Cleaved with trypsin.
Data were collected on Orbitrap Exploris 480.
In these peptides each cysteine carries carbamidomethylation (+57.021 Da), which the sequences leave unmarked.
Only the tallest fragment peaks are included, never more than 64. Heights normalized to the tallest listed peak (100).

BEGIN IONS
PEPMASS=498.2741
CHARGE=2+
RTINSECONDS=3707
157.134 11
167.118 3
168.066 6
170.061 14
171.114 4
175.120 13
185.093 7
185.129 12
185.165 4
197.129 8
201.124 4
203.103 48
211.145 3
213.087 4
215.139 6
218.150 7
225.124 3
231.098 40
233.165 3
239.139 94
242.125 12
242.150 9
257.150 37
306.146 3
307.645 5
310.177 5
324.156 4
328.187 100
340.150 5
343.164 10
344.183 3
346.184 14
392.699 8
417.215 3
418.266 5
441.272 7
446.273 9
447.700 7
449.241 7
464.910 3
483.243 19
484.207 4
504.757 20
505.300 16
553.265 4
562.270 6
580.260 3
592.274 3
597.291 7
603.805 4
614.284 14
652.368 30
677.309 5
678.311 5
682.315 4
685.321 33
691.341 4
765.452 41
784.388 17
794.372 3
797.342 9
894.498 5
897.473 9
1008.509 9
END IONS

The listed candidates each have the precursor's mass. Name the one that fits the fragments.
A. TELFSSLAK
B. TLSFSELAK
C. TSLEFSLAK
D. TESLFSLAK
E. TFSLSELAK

A, TELFSSLAK. The b and y ions that match come to 8 for A, 4 for B, 3 for C, 5 for D and 3 for E.

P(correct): 0.99
What each peak is: y(2)-17 = 201.12, a(2) = 203.10, b(2)-18 = 213.09, y(2) = 218.15, b(2) = 231.10, b(3) = 344.18, y(4) = 418.27, y(5) = 505.30, y(6) = 652.37, y(7) = 765.45, y(8) = 894.50